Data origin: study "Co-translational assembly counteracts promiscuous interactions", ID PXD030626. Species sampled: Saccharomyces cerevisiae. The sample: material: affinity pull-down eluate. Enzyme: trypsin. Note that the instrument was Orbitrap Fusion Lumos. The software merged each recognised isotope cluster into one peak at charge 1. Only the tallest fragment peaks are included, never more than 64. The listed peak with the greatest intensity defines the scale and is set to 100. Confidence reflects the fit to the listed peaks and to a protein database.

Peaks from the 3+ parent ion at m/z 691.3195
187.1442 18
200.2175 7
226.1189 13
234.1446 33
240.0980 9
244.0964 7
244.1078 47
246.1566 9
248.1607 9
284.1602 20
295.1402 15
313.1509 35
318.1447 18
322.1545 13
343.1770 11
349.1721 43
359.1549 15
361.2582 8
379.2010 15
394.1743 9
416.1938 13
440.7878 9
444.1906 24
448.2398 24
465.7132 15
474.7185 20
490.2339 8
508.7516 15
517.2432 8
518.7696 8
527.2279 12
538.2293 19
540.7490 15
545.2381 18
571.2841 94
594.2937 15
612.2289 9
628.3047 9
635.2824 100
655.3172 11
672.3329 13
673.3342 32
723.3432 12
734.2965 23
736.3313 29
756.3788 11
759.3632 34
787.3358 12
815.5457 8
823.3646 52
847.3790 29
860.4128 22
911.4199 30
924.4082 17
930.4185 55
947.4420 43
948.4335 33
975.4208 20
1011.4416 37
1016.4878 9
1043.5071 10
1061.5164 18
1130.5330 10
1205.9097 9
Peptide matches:
1) DKDSNSSITISTSTPSEM[Oxidation]R | very high, 99%
Theoretical neutral mass: 2070.9375 Da; Precursor mass error: -0.4 ppm; Explained intensity: 53%; Bonds covered: 11 of 18; Taxon: Saccharomyces cerevisiae; Precursor neutral mass: 2070.937 Da; Order not shown by the fragments: D1-D3, S4-S7, S16-E17, M18-R19
Fragment annotation: y2 = 322.1545, y4 = 538.2293, y5 = 635.2824, y5++ = 318.1447, y6 = 736.3313, y7 = 823.3646, y8 = 924.4082, y9 = 1011.4416, b3 = 359.1549, b7 = 734.2965, b8 = 847.3790, b9 = 948.4335, b9++ = 474.7185, b10 = 1061.5164, y5-CH4SO = 571.2841, y6-CH4SO = 672.3329, y7-CH4SO = 759.3632, y8-CH4SO = 860.4128, y9-CH4SO = 947.4420, b2-H2O = 226.1189, b9-H2O = 930.4185, b9-H2O++ = 465.7132, b10-H2O = 1043.5071, b11-H2O = 1130.5330